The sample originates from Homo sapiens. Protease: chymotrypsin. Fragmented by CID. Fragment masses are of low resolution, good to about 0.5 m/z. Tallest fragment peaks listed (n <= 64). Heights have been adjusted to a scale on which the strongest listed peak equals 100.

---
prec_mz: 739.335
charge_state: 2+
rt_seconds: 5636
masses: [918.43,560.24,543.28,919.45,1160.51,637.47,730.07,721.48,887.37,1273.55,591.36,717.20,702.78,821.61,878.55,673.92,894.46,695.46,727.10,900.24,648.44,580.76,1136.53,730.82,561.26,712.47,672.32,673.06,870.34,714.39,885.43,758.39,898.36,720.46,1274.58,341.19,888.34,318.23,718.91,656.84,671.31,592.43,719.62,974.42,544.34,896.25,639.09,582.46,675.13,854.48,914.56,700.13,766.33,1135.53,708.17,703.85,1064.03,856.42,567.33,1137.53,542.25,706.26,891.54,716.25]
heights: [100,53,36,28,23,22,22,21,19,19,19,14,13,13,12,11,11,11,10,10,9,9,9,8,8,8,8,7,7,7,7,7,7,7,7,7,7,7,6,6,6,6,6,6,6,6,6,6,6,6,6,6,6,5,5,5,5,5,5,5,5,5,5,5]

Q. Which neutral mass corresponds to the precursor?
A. With 1.00728 as the proton mass, (m/z − 1.00728) × 2 = 1476.655 Da.

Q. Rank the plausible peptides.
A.
- QGM[Oxidation]NLPTESGELW	99%

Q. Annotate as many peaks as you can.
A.
918.43 y8
560.24 b5
543.28 b5-NH3
919.45 y8 iso1
1160.51 b11
887.37 b8
1273.55 b12
591.36 y5
561.26 b5 iso1
870.34 b8-NH3
758.39 b7
720.46 y6
888.34 b8 iso1
318.23 y2
592.43 y5 iso1
974.42 b9
544.34 b5-NH3 iso1
542.25 b5-H2O